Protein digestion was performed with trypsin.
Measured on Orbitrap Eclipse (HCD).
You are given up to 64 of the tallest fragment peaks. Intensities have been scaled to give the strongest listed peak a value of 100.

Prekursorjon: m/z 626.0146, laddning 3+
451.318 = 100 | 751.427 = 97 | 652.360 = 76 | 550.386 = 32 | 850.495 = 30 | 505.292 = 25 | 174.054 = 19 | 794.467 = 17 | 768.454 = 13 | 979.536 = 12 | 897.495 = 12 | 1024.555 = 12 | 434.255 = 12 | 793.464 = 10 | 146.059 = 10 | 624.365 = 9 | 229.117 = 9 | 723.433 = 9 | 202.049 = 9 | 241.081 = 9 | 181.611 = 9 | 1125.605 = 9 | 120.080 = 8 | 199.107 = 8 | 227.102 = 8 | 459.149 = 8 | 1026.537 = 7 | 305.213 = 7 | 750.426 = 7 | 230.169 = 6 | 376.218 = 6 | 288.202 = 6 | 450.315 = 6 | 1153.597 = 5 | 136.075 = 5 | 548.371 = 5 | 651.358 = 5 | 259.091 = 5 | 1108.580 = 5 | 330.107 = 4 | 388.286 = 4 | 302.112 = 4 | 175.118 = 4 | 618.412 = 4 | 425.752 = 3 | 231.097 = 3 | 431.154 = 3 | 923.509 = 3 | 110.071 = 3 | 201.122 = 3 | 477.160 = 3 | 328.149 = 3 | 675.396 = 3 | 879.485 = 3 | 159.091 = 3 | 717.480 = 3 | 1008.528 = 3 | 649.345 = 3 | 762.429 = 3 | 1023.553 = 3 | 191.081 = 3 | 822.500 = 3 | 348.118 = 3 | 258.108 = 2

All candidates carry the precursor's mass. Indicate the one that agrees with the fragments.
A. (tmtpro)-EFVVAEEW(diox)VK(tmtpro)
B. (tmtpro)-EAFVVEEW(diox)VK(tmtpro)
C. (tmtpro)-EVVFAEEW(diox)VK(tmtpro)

B
A count of matched b and y ions gives 9 for A, 13 for B and 9 for C.

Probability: 90%
Peak assignments:
* 120.080 = imm. F
* 159.091 = imm. W
* 201.122 = int VE-CO
* 229.117 = int VE
* 231.097 = int EE-CO
* 241.081 = int EE-H2O
* 259.091 = int EE
* 305.213 = whole tag
* 330.107 = int EW(diox)-H2O
* 348.118 = int EW(diox)
* 376.218 = y3-NH3++
* 434.255 = b1
* 451.318 = y1
* 459.149 = int EEW(diox)-H2O
* 477.160 = int EEW(diox)
* 505.292 = b2
* 550.386 = y2
* 624.365 = a3
* 652.360 = b3
* 723.433 = a4
* 751.427 = b4
* 768.454 = y3
* 822.500 = a5
* 850.495 = b5
* 879.485 = y4-H2O
* 897.495 = y4
* 979.536 = b6
* 1008.528 = y5-H2O
* 1026.537 = y5
* 1108.580 = b7
* 1125.605 = y6